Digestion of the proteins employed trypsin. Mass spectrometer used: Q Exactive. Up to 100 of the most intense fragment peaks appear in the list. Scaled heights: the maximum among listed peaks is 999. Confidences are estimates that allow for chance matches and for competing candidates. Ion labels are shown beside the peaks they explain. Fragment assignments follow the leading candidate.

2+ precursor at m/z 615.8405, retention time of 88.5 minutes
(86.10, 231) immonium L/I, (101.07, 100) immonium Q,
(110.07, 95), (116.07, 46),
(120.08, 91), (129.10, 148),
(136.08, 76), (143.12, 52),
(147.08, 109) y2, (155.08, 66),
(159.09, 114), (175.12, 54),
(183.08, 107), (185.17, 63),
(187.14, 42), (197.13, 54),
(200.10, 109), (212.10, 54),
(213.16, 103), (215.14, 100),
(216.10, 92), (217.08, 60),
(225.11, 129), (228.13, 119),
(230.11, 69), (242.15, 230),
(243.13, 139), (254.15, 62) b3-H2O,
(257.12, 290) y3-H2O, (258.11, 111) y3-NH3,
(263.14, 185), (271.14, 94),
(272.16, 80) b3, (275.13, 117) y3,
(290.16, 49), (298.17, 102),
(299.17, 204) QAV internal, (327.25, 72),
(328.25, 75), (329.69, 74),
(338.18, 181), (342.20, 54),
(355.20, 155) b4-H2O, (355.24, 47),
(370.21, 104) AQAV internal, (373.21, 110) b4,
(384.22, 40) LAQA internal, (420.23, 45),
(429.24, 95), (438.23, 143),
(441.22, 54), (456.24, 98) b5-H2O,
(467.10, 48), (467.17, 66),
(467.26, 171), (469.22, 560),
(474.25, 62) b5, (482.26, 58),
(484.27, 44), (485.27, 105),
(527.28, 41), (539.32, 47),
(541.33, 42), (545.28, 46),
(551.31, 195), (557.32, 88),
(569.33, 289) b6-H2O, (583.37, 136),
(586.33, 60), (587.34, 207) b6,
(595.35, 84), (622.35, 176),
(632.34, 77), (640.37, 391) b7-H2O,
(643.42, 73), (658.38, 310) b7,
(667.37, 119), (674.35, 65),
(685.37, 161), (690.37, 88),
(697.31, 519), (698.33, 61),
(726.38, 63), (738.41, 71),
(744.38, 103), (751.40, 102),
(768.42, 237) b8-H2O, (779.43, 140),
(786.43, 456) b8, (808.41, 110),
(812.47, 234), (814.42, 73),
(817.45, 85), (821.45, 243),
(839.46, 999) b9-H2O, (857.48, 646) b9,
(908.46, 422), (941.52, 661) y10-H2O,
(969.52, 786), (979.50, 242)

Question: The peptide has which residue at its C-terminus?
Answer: Glycine, written G.

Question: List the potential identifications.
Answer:
1. TGLTTLAQAVQAG: 99%

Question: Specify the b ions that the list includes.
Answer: b3, b4, b5, b6, b7, b8 and b9.

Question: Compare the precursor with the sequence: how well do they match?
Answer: Theory gives m/z 615.8381; the error is then +4.0 ppm.

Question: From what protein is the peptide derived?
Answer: Flavin reductase (NADPH) (Blvrb, Q923D2), residues 15 to 27.